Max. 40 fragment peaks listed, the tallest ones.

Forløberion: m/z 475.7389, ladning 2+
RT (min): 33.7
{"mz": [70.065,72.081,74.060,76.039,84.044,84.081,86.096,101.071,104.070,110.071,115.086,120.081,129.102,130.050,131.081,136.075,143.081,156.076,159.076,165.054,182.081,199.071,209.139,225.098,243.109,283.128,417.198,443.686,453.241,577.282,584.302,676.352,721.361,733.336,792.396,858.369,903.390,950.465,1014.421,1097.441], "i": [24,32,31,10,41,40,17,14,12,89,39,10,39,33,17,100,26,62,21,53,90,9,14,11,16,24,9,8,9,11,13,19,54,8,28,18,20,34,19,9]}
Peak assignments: y1 = 156.076, y2 = 243.109, y5 = 584.302, y6 = 721.361, y7 = 792.396, b2 = 159.076, y2-18 = 225.098, a2 = 131.081, prec = 950.465, immonium L/I = 86.096, immonium H = 110.071
Top hit: SAAHDILSH
Probability correct: 0.99
Modifications: none; Chemical formula: C40H63N13O14; Explained intensity: 32%; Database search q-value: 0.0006; Organism: Homo sapiens

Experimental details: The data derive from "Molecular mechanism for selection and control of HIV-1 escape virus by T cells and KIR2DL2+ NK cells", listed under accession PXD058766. The study's record names Homo sapiens and Human immunodeficiency virus 1. HLA class I-peptide complexes immunoprecipitated with W6/32 from infected cells, acid-eluted, RP-HPLC pre-fractionated into odd/even pools; nanoLC C18 60 min gradient, Q Exactive HF-X DDA, HCD. Conditions of this sample: strain: CD4.221-C*12:02; material: B lymphoblastoid cells; treatment: HIV-1 NL4-3 infection; genotype: virus wild type; time: 3 days post infection; extract: HLA class I peptides (W6/32 immunoprecipitation); fraction: odd fraction pool. The experiment did not involve protease digestion of the sample.